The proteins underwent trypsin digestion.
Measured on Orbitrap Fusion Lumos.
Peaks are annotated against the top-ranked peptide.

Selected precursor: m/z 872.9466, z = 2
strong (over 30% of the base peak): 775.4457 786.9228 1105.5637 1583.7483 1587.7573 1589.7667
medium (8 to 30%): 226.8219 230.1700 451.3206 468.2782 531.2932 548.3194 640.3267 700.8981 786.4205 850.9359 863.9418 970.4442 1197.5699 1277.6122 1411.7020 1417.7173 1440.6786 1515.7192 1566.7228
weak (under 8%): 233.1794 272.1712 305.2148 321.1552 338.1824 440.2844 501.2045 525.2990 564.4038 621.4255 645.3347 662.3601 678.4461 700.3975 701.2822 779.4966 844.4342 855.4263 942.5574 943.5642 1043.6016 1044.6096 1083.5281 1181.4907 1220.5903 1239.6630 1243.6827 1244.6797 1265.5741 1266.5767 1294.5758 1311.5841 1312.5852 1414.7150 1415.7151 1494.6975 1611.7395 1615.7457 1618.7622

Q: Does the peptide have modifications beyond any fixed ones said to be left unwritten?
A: Yes, modified as follows: a TMTpro tag on the N-terminus.

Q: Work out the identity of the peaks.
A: {"338.1824": "y2 +YR", "548.3194": "y4 +PL", "662.3601": "y5 +N", "775.4457": "y6 +I", "1105.5637": "y10", "1220.5903": "y11 +D", "1277.6122": "y12 +G", "468.2782": "b1 +(+304.21)-Y", "525.2990": "b2 +G", "640.3267": "b3 +D", "970.4442": "b7", "1083.5281": "b8 +I", "1197.5699": "b9 +N", "321.1552": "y2-NH3", "531.2932": "y4-NH3", "645.3347": "y5-NH3", "440.2844": "a1", "863.9418": "prec-H2O(2+)", "305.2148": "intact tag"}

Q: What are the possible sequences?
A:
1. (+304.21)-YGDGGTDINPLYR - 99%

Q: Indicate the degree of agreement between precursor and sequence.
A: Calculated m/z: 872.9449; error: +1.9 ppm.

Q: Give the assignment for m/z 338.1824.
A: The annotation at m/z 338.1824 is y2, which stands for the last 2 residues (YR), charge 1+.

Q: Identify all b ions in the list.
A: b1, b2, b3, b7, b8 and b9.